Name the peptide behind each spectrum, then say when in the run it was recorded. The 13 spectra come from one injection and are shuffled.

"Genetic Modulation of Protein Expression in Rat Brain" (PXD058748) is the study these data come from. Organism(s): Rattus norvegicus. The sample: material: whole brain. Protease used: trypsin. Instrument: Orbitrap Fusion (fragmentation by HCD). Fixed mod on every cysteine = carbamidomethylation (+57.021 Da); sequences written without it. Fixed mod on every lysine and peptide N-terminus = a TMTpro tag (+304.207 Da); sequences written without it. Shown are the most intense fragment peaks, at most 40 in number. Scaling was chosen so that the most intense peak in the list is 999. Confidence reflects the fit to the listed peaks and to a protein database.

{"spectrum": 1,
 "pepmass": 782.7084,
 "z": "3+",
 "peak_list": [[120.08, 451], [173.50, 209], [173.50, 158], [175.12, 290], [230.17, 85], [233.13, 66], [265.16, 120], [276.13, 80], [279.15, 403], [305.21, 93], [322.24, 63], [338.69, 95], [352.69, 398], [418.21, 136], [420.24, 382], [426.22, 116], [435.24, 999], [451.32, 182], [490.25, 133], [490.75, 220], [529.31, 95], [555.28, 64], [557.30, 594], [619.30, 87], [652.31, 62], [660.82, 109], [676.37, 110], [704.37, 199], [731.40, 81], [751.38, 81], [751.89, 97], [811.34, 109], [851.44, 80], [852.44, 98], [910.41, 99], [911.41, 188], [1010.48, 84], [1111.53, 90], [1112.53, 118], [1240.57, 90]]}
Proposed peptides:
1. DHFFQQETVVTCDPYR (confidence 0.99)
Fragment assignments:
175.12  y1+
435.24  y3+
811.34  y6+
910.41  y7+
420.24  b1+
557.30  b2+
279.15  b2++
704.37  b3+
352.69  b3++
851.44  b4+
426.22  b4++
490.25  b5++
418.21  y3-NH3+
529.31  a2+
676.37  a3+
276.13  int(FQ)
120.08  imm. F
305.21  whole tag
Eluted at 49.9 min

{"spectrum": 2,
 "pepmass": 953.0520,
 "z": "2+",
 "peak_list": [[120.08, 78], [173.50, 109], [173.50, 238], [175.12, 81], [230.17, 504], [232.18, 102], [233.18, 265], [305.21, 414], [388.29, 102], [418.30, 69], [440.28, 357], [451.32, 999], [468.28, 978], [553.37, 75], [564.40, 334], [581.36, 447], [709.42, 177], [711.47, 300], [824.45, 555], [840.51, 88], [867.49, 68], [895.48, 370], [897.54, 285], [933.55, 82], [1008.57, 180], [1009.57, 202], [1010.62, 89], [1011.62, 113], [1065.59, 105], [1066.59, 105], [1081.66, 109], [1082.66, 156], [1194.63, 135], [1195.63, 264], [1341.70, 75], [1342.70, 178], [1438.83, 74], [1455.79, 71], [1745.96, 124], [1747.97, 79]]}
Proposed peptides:
1. YLQDALGEFIK (confidence 0.99)
Fragment assignments:
451.32  y1+
564.40  y2+
711.47  y3+
840.51  y4+
897.54  y5+
1010.62  y6+
1081.66  y7+
468.28  b1+
581.36  b2+
709.42  b3+
824.45  b4+
895.48  b5+
1008.57  b6+
1065.59  b7+
1194.63  b8+
1341.70  b9+
440.28  a1+
553.37  a2+
867.49  a5+
120.08  imm. F
305.21  whole tag
1009.57  b6+ M+1
1011.62  y6+ M+1
1066.59  b7+ M+1
Eluted at 94.1 min

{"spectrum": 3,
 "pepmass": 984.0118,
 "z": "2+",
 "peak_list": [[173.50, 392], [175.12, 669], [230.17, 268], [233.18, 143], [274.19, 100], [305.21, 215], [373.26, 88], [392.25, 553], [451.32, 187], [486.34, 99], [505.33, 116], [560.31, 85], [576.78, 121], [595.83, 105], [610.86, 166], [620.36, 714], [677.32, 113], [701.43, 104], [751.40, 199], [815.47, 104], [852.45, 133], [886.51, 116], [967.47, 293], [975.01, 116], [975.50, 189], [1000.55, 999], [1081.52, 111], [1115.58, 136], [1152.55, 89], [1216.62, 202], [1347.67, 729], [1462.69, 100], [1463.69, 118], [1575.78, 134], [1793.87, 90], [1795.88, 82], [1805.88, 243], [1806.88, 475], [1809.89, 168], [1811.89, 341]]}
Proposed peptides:
1. SLDMTDNANSQLVVR (confidence 0.99)
Fragment assignments:
175.12  y1+
274.19  y2+
373.26  y3+
486.34  y4+
701.43  y6+
815.47  y7+
886.51  y8+
1000.55  y9+
1115.58  y10+
1216.62  y11+
1347.67  y12+
1462.69  y13+
1575.78  y14+
392.25  b1+
505.33  b2+
620.36  b3+
751.40  b4+
852.45  b5+
967.47  b6+
1081.52  b7+
1152.55  b8+
1463.69  b11-H2O+
975.01  parent-H2O++
975.50  parent-NH3++
305.21  whole tag
Eluted at 49.1 min

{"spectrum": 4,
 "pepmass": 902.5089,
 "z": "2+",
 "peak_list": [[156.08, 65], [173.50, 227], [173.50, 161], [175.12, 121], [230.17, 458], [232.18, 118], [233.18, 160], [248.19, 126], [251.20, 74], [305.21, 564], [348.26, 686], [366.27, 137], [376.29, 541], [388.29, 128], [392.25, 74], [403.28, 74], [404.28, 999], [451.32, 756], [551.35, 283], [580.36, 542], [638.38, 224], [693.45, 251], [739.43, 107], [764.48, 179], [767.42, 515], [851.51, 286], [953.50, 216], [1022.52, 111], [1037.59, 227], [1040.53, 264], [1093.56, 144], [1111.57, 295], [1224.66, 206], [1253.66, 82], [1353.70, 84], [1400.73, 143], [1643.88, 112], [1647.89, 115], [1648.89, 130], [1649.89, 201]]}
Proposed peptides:
1. VFSEWSAIEK (confidence 0.99)
Fragment assignments:
451.32  y1+
580.36  y2+
693.45  y3+
764.48  y4+
851.51  y5+
1037.59  y6+
1253.66  y8+
1400.73  y9+
404.28  b1+
551.35  b2+
638.38  b3+
767.42  b4+
953.50  b5+
1040.53  b6+
1111.57  b7+
1224.66  b8+
1353.70  b9+
1022.52  b6-H2O+
1093.56  b7-H2O+
376.29  a1+
739.43  a4+
305.21  whole tag
Eluted at 81.9 min

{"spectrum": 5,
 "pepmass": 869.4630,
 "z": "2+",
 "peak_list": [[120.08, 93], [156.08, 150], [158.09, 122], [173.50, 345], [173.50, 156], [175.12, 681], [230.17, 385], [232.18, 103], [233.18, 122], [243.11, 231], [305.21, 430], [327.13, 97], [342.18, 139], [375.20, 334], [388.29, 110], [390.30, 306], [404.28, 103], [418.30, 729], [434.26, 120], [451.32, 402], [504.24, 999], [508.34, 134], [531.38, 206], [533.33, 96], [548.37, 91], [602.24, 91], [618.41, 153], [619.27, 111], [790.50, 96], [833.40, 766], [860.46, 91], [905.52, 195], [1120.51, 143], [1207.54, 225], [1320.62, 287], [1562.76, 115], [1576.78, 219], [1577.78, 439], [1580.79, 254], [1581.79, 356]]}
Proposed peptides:
1. LLSATDTLDEAER (confidence 0.99)
Fragment assignments:
175.12  y1+
375.20  y3+
504.24  y4+
619.27  y5+
833.40  y7+
1120.51  y10+
1207.54  y11+
1320.62  y12+
418.30  b1+
531.38  b2+
618.41  b3+
790.50  b5+
905.52  b6+
158.09  y1-NH3+
602.24  y5-NH3+
390.30  a1+
860.46  parent-H2O++
305.21  whole tag
Eluted at 60.1 min

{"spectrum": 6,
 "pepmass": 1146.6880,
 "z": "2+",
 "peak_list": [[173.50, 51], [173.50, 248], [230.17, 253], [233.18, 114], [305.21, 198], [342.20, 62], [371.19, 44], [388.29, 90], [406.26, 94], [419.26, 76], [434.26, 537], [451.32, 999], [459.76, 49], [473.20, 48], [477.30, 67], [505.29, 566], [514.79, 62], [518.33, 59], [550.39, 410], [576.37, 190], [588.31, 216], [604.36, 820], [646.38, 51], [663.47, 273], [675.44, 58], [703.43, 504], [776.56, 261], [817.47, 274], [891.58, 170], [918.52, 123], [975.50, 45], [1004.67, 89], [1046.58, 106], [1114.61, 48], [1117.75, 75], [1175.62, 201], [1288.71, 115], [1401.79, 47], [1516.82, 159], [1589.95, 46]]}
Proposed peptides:
1. EAVVNTQELLDLLVK (confidence 0.99)
Fragment assignments:
451.32  y1+
550.39  y2+
663.47  y3+
776.56  y4+
891.58  y5+
1004.67  y6+
1117.75  y7+
1589.95  y11+
434.26  b1+
505.29  b2+
604.36  b3+
703.43  b4+
817.47  b5+
918.52  b6+
1046.58  b7+
1175.62  b8+
1288.71  b9+
1401.79  b10+
1516.82  b11+
406.26  a1+
477.30  a2+
576.37  a3+
675.44  a4+
342.20  int(LLD)
371.19  int(QEL)
473.20  int(NTQE)
305.21  whole tag
Eluted at 99.3 min

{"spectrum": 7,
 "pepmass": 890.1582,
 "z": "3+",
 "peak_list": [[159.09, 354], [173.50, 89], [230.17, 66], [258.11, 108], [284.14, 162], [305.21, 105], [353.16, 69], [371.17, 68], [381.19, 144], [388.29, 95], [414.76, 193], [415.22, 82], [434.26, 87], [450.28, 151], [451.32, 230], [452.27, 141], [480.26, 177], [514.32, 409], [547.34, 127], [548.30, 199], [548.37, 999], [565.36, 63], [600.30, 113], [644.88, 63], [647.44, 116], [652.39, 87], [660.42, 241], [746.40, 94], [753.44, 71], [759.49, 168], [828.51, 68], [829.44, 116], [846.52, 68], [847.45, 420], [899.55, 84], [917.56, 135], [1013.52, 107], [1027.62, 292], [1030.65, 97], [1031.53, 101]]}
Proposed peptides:
1. ELLVSALQELEANNSTSNK (confidence 0.99)
Fragment assignments:
451.32  y1+
565.36  y2+
652.39  y3+
753.44  y4+
434.26  b1+
547.34  b2+
660.42  b3+
759.49  b4+
846.52  b5+
917.56  b6+
1030.65  b7+
828.51  b5-H2O+
899.55  b6-H2O+
305.21  whole tag
Likely also present: NEPTTPSWLAEIPPWVPK (3+, m/z 890.83): b2+ 548.30, y2+ 548.37, y3+ 647.44, b4+ 746.40, b5+ 847.45, y6+ 1027.62, b7+ 1031.53
Eluted at 96.0 min

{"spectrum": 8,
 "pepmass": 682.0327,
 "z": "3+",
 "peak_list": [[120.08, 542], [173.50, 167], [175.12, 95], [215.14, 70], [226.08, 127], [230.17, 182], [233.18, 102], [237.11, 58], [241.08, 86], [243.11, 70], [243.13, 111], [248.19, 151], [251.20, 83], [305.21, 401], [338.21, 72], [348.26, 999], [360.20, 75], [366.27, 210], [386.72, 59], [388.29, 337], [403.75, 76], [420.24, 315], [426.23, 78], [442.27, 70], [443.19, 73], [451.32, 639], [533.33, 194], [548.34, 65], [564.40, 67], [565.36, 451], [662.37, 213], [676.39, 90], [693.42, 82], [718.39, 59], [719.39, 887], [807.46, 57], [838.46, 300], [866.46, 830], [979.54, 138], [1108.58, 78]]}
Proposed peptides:
1. DIEGFLEENQNK (confidence 0.99)
Fragment assignments:
451.32  y1+
565.36  y2+
693.42  y3+
807.46  y4+
420.24  b1+
533.33  b2+
662.37  b3+
719.39  b4+
866.46  b5+
979.54  b6+
1108.58  b7+
548.34  y2-NH3+
676.39  y3-NH3+
838.46  a5+
215.14  int(IE-CO)
243.11  int(NQ)
243.13  int(IE)
120.08  imm. F
305.21  whole tag
Eluted at 69.0 min

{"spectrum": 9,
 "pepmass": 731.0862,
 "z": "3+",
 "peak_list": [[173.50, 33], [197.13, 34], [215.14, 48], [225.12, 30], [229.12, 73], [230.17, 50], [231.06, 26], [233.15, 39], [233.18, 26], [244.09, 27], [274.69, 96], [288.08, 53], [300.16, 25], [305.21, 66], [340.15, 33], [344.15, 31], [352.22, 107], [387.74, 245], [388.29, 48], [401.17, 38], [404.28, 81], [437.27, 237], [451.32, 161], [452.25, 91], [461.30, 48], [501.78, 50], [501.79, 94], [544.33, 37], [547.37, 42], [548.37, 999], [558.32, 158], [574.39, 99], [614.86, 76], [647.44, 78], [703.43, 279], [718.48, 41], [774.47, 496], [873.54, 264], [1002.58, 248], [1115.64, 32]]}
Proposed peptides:
1. VGLEAVELDDGAAVPK (confidence 0.99)
Fragment assignments:
451.32  y1+
548.37  y2+
274.69  y2++
647.44  y3+
718.48  y4+
404.28  b1+
461.30  b2+
574.39  b3+
703.43  b4+
774.47  b5+
873.54  b6+
1002.58  b7+
197.13  int(VP)
229.12  int(VE)
231.06  int(DD)
244.09  int(DGA)
288.08  int(DDG)
300.16  int(GLE)
344.15  int(LDD)
401.17  int(LDDG)
305.21  whole tag
Eluted at 75.8 min

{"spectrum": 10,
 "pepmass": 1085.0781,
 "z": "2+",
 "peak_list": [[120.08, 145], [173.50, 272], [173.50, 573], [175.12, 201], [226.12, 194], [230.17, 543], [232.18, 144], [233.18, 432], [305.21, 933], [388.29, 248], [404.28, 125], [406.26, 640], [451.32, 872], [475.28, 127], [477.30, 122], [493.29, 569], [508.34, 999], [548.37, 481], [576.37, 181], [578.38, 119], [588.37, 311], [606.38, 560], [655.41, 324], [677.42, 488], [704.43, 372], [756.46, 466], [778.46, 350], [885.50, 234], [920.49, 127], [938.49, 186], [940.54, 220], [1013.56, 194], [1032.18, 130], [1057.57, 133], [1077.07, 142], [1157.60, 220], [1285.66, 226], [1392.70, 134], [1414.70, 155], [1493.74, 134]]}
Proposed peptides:
1. TSLATCFAQETFGK (confidence 0.99)
Fragment assignments:
451.32  y1+
508.34  y2+
655.41  y3+
756.46  y4+
885.50  y5+
1013.56  y6+
406.26  b1+
493.29  b2+
606.38  b3+
677.42  b4+
778.46  b5+
938.49  b6+
475.28  b2-H2O+
588.37  b3-H2O+
920.49  b6-H2O+
578.38  a3+
120.08  imm. F
305.21  whole tag
Eluted at 81.9 min

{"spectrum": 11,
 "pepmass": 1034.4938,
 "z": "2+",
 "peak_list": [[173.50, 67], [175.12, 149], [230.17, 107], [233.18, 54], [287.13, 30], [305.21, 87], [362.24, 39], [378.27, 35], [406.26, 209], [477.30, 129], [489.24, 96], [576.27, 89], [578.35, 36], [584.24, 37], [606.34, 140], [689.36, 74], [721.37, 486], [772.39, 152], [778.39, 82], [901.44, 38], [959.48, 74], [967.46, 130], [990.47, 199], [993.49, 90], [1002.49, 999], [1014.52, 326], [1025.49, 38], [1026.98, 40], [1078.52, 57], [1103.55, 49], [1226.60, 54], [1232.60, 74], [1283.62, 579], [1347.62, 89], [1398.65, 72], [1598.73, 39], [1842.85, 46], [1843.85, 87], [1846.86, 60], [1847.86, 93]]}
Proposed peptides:
1. TAEDGPDLEM(+15.99)LSGQER (confidence 0.99)
Fragment assignments:
175.12  y1+
489.24  y4+
576.27  y5+
689.36  y6+
1078.52  y9+
1347.62  y12+
406.26  b1+
477.30  b2+
606.34  b3+
721.37  b4+
778.39  b5+
990.47  b7+
1103.55  b8+
1232.60  b9+
287.13  y2-NH3+
772.39  y7-CH4SO+
901.44  y8-CH4SO+
1014.52  y9-CH4SO+
1226.60  y11-CH4SO+
1283.62  y12-CH4SO+
1398.65  y13-CH4SO+
1598.73  y15-CH4SO+
378.27  a1+
578.35  a3+
1002.49  parent-CH4SO++
1025.49  parent-H2O++
305.21  whole tag
Eluted at 39.8 min

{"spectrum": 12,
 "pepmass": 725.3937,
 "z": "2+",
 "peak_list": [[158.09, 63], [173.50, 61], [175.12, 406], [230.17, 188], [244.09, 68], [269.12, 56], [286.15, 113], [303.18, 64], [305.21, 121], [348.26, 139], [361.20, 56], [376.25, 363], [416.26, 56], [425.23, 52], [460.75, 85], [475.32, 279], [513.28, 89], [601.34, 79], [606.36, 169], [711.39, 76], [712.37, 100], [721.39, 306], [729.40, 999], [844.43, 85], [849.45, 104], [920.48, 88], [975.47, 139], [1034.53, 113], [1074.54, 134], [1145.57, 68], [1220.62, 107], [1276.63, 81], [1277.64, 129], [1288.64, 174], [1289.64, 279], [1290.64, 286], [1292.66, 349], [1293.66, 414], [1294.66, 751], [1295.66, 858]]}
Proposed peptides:
1. AVMDQANLQR (confidence 0.99)
Fragment assignments:
175.12  y1+
303.18  y2+
416.26  y3+
601.34  y5+
729.40  y6+
844.43  y7+
975.47  y8+
1074.54  y9+
376.25  b1+
475.32  b2+
606.36  b3+
721.39  b4+
849.45  b5+
920.48  b6+
1034.53  b7+
158.09  y1-NH3+
286.15  y2-NH3+
513.28  y4-NH3+
712.37  y6-NH3+
348.26  a1+
244.09  int(DQ)
305.21  whole tag
Eluted at 27.0 min

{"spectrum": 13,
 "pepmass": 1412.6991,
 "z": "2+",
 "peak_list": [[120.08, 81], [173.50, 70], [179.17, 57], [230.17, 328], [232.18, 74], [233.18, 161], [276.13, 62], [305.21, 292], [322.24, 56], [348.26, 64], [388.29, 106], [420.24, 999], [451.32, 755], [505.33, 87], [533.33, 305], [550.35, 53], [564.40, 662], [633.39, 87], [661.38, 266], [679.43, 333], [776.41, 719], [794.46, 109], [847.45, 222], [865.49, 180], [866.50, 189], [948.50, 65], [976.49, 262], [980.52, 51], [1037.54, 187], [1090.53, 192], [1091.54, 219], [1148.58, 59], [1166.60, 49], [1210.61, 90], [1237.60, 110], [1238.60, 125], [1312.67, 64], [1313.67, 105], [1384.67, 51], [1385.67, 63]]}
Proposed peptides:
1. DLQDAENFFQFQGDADDLK (confidence 0.99)
Fragment assignments:
451.32  y1+
564.40  y2+
679.43  y3+
794.46  y4+
865.49  y5+
980.52  y6+
1037.54  y7+
1312.67  y9+
420.24  b1+
533.33  b2+
661.38  b3+
776.41  b4+
847.45  b5+
976.49  b6+
1090.53  b7+
1237.60  b8+
1384.67  b9+
1148.58  y8-NH3+
505.33  a2+
633.39  a3+
948.50  a6+
276.13  int(FQ)
120.08  imm. F
305.21  whole tag
866.50  y5+ M+1
1091.54  b7+ M+1
1238.60  b8+ M+1
1385.67  b9+ M+1
Eluted at 91.8 min